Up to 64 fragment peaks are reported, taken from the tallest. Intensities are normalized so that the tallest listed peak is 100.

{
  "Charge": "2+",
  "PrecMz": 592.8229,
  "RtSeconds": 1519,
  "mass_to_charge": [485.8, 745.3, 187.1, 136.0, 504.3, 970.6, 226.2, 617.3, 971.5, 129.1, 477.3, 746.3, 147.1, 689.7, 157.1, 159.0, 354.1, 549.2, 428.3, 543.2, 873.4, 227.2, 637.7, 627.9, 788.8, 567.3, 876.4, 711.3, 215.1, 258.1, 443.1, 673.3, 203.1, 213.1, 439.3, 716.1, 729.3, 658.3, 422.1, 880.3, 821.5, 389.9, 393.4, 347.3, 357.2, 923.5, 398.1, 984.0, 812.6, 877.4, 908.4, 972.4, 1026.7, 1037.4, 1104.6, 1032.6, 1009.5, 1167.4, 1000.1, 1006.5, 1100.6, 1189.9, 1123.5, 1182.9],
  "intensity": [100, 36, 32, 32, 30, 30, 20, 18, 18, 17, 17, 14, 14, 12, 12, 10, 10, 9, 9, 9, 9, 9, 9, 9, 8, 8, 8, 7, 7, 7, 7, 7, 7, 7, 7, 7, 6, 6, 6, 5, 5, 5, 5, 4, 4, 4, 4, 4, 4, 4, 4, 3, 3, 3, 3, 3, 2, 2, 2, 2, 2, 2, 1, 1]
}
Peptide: TLPQQLGGQSR - 0.99
Cleavages seen: 6 of 10; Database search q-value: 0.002; Protein: Cytosolic carboxypeptidase 1 (Agtpbp1, Q641K1); Residues: 499-509; Organism: Mus musculus; Observed mass: 1183.631 Da
Peak annotations: 485.8: y9^2+, 745.3: y7, 187.1: a2, 504.3: y5, 970.6: y9, 617.3: y6, 971.5: y9 13C, 746.3: y7 13C, 157.1: y1-18, 428.3: y8-18^2+, 873.4: y8, 215.1: b2, 923.5: b9

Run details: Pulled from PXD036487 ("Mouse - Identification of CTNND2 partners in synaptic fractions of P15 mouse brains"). Sample organism: Mus musculus. Digestion of the proteins employed trypsin. Instrument used: Orbitrap Fusion. Fragmentation used: HCD. Low-resolution MS/MS; allow 0.5 m/z on fragment masses.